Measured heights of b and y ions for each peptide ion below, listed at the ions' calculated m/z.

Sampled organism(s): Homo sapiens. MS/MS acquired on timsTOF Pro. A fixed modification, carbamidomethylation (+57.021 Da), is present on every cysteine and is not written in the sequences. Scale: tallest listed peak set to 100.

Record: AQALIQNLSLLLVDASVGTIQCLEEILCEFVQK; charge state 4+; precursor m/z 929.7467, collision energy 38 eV
(271.140 43) b3
(275.171 56) y2
(374.240 55) y3
(384.224 71) b4
(497.308 100) b5
(518.778 41) y8++
(521.308 86) y4
(625.367 35) b6
(650.351 58) y5
(739.410 8) b7
(810.381 72) y6
(848.408 34) y13++
(852.494 17) b8
(904.950 33) y14++
(923.466 27) y7
(939.526 49) b9
(955.474 29) y15++
(983.984 41) y16++
(1033.518 36) y17++
(1036.550 20) y8
(1052.610 20) b10
(1077.035 28) y18++
(1112.553 26) y19++
(1165.592 25) y9
(1165.694 41) b11
(1170.067 11) y20++
(1219.601 8) y21++
(1294.635 33) y10
(1332.685 42) y23++
(1567.750 35) y12

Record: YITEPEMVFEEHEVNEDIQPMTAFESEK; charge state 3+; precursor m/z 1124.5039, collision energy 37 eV
(277.155 72) b2
(320.153 13) y5++
(363.187 39) y3
(378.202 40) b3
(492.230 17) y4
(507.245 100) b4
(584.271 62) y10++
(604.298 27) b5
(639.298 37) y5
(710.336 30) y6
(733.340 8) b6
(811.383 26) y7
(864.381 23) b7
(924.411 42) b15++
(942.424 20) y8
(963.449 17) b8
(988.933 28) b16++
(1002.454 34) y17++
(1039.476 29) y9
(1046.446 53) b17++
(1066.976 33) y18++
(1102.988 34) b18++
(1110.518 3) b9
(1131.497 21) y19++
(1167.018 28) b19++
(1167.535 26) y10
(1205.031 11) y20++
(1433.133 17) y24++

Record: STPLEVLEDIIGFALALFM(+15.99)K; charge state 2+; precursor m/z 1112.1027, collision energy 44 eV
(399.224 39) b4
(441.217 77) y3
(528.266 60) b5
(554.301 50) y4
(738.422 36) y6
(740.419 41) b7
(869.461 100) b8
(956.527 36) y8
(984.488 41) b9
(1013.549 20) y9
(1126.633 20) y10
(1239.717 43) y11
(1483.786 7) y13

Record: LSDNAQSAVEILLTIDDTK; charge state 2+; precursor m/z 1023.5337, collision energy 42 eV
(478.214 68) y4
(629.289 35) b6
(692.346 98) y6
(787.358 63) b8
(918.514 100) y8
(1015.469 86) b10
(1031.598 89) y9
(1160.641 61) y10

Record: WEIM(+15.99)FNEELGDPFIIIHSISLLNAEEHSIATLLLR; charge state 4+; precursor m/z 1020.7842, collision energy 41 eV
(429.213 100) b3
(576.249 46) b4
(615.419 84) y5
(723.317 81) b5
(966.403 48) b7
(990.560 48) y18++
(1023.631 31) y9
(1051.009 89) b17++
(1115.631 38) y20++